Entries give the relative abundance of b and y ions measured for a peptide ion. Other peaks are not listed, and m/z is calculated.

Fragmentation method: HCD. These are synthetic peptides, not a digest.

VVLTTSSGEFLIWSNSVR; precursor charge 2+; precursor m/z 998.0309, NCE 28
175.119	7	y1
199.144	38	b2
274.187	4	y2
312.228	17	b3
361.219	8	y3
413.276	14	b4
475.262	12	y4
514.324	4	b5
562.294	45	y5
601.356	3	b6
688.388	2	b7
748.374	100	y6
791.897	1	y14 2+
842.420	3	y15 2+
861.458	49	y7
874.452	8	b9
898.963	6	y16 2+
974.542	29	y8
1021.520	9	b10
1121.610	30	y9
1134.604	9	b11
1247.688	5	b12
1250.653	11	y10
1307.674	36	y11
1394.706	31	y12
1481.738	31	y13
1582.786	17	y14
1683.834	10	y15
1796.918	2	y16

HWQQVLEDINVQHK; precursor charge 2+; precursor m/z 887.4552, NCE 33
147.113	22	y1
284.172	52	y2
324.146	100	b2
412.230	22	y3
452.204	13	b3
511.299	11	y4
580.263	23	b4
625.342	17	y5
679.331	32	b5
738.426	15	y6
792.415	17	b6
982.495	17	y8
1036.485	19	b8
1095.579	31	y9
1194.648	17	y10
1263.612	12	b10
1322.706	16	y11
1450.765	27	y12

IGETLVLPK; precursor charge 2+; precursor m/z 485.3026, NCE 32
147.113	9	y1
171.113	42	b2
244.166	100	y2
300.155	11	b3
357.250	47	y3
401.203	18	b4
456.318	15	y4
514.287	9	b5
569.402	11	y5
613.356	14	b6
670.450	24	y6
799.492	18	y7
856.514	84	y8

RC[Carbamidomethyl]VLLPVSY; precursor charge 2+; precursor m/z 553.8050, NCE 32
182.081	48	y1
265.149	4	b4 2+
269.113	69	y2
321.691	6	b5 2+
368.182	1	y3
370.218	8	b6 2+
416.207	3	b3
465.234	15	y4
529.292	19	b4
642.376	100	b5
739.428	2	b6
838.497	36	b7
925.529	9	b8

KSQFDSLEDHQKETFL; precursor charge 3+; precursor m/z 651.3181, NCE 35
132.102	81	y1
216.134	26	b2
279.170	100	y2
303.648	2	b5 2+
344.193	19	b3
347.164	5	b6 2+
380.218	7	y3
451.740	19	y7 2+
491.261	14	b4
509.261	19	y4
594.270	30	b10 2+
606.288	56	b5
630.317	7	y10 2+
637.356	23	y5
658.299	42	b11 2+
673.833	9	y11 2+
693.320	30	b6
722.347	35	b12 2+
731.346	9	y12 2+
765.414	12	y6
786.868	26	b13 2+
804.881	7	y13 2+
806.404	23	b7
837.392	26	b14 2+
902.473	16	y7
910.926	7	b15 2+
912.426	9	y15 2+
935.447	14	b8
1017.500	7	y8
1050.474	44	b9
1146.543	7	y9
1187.533	21	b10
1315.591	9	b11
1461.686	2	y12

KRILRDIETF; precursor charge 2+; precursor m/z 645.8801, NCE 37
166.086	35	y1
267.134	33	y2
285.203	15	b2
334.240	13	b5 2+
391.753	100	b6 2+
448.295	7	b7 2+
511.371	6	b4
512.817	48	b8 2+
563.341	10	b9 2+
581.833	20	y9 2+
780.389	6	y6
893.473	11	y7
1006.557	42	y8

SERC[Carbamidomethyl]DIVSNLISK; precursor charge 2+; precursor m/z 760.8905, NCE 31
147.113	18	y1
234.145	43	y2
347.229	15	y3
373.183	3	b3
430.700	3	b7 2+
531.238	9	b9 2+
587.780	11	b10 2+
648.241	24	b5
661.388	4	y6
760.456	100	y7
860.393	14	b7
873.540	3	y8
947.425	5	b8
1061.468	36	b9
1174.552	32	b10
1287.636	22	b11
1374.668	5	b12

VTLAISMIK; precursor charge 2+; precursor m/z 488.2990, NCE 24
147.113	4	y1
201.123	49	b2
260.197	2	y2
314.207	3	b3
385.245	8	b4
388.241	13	y7 2+
391.237	2	y3
438.765	7	y8 2+
478.269	13	y4
498.329	2	b5
591.353	26	y5
662.391	52	y6
775.475	100	y7
876.522	30	y8